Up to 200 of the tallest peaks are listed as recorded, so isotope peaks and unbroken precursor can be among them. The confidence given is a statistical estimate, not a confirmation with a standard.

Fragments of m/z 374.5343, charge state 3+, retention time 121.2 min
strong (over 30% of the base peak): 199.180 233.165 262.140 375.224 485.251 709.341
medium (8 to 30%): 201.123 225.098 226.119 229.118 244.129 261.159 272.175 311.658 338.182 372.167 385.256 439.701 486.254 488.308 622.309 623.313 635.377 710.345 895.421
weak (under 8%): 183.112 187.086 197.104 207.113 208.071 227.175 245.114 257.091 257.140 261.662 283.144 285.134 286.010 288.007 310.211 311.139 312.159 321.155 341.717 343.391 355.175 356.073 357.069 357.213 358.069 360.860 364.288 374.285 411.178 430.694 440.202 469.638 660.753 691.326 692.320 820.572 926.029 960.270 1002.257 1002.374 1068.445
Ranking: {"ILWSHFYR": "99%"}
Mods: none; Chemical formula: C56H76N14O11; Monoisotopic mass: 1120.5818 Da; Precursor error: -0.6 ppm; Source protein: Cytosol non-specific dipeptidase (pepD, Q8KDJ2)
Fragment annotation: a(2) (199.180); b(2) (227.175); y(4)^2 (311.658); y(4)^2 13C (312.159); y(2)-NH3 (321.155); y(2) (338.182); y(5)^2 (355.175); internal SHF (372.167); a(3) (385.256); internal WSH (411.178); y(6)-NH3^2 (439.701); y(6)-NH3^2 13C (440.202); y(3) (485.251); y(3) 13C (486.254); y(4) (622.309); y(4) 13C (623.313); y(5)-H2O (691.326); y(5)-NH3 (692.320); y(5) (709.341); y(5) 13C (710.345); y(6) (895.421)

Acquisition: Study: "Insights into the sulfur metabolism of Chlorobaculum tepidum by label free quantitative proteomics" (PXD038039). Organism of origin: Chlorobaculum tepidum TLS. The protein sample was treated with trypsin for digestion. The spectra were recorded with HCD fragmentation.